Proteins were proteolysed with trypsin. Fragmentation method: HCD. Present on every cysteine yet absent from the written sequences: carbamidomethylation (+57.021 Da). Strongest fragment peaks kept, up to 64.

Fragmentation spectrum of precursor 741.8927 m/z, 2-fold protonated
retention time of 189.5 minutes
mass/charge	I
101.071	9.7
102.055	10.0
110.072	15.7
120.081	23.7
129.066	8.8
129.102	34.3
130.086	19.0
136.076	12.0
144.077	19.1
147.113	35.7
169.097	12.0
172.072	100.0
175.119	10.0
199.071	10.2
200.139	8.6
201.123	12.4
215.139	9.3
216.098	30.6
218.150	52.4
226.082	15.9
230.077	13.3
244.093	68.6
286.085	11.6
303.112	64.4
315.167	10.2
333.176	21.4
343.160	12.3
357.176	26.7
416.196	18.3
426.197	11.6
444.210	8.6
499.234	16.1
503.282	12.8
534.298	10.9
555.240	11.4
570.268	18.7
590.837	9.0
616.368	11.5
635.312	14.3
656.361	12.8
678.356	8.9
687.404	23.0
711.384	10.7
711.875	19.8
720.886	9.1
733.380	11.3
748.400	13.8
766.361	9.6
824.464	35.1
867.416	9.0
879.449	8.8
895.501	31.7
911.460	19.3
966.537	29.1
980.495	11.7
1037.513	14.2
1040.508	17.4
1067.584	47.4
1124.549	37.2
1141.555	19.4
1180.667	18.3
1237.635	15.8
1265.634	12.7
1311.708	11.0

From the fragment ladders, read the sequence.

The precursor ion (m/z 741.8927, charge 2+) has a neutral mass of 1481.771 Da.

y ladder as read from the C-terminus, with water plus a proton (19.018) as the base:
y1 147.113: +128.095 = K
y2 218.150: +71.037 = A
y3 333.176: +115.026 = D
y5 503.282: +170.106 = a gap, perhaps A + V, or G + L/I
y6 616.368: +113.086 = L/I
y7 687.404: +71.036 = A
y8 824.464: +137.060 = H
y9 895.501: +71.037 = A
y10 966.537: +71.036 = A
y11 1067.584: +101.047 = T
y12 1180.667: +113.083 = L/I
y13 1311.708: +131.041 = M
Going from the last y ion to the whole peptide (MH+): 171.07 = a gap, perhaps G + N

b series, N-terminal end first, starting from the mass of a proton (1.007):
b(n) 172.072: +171.065 = a gap, perhaps G + N
b(n) 303.112: +131.040 = M
b(n) 416.196: +113.084 = L/I
b(n) 867.416: +451.220 = a stretch that the mass alone does not identify
b(n) 980.495: +113.079 = L/I
b(n) 1265.634: +285.139 = a gap, perhaps E + R, or V + W
Step from the last b ion to MH+ less water: 199.13 = a gap, perhaps A + K

What the steps support is (171.065 Da)MLTAAHAL(170.106 Da)DAK; they leave the rest open. Each L may be isoleucine.

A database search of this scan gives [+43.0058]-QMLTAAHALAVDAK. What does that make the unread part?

The gap of 171.065 is [+43.0058]-Q, calculated 171.064.
The gap of 170.106 is AV, calculated 170.106.
Its calculated mass is 1481.766 Da, and the precursor gives 1481.771.

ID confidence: near certain, 99%
Ion assignments: 101.07 imm. Q, 110.07 imm. H, 129.10 y(1)-H2O, 130.09 y(1)-NH3, 144.08 a(1), 147.11 y(1), 172.07 b(1), 200.14 y(2)-H2O, 201.12 y(2)-NH3, 215.14 LT internal, 218.15 y(2), 286.09 b(2)-NH3, 303.11 b(2), 315.17 y(3)-H2O, 333.18 y(3), 357.18 AVDA internal, 416.20 b(3), 499.23 b(4)-H2O, 503.28 y(5), 534.30 y(11) 2+, 570.27 b(5)-H2O, 590.84 y(12) 2+, 616.37 y(6), 656.36 y(13) 2+, 687.40 y(7), 733.38 precursor-NH3 2+, 824.46 y(8), 867.42 b(8), 895.50 y(9), 966.54 y(10), 980.50 b(9), 1067.58 y(11), 1180.67 y(12), 1237.64 a(12), 1265.63 b(12), 1311.71 y(13)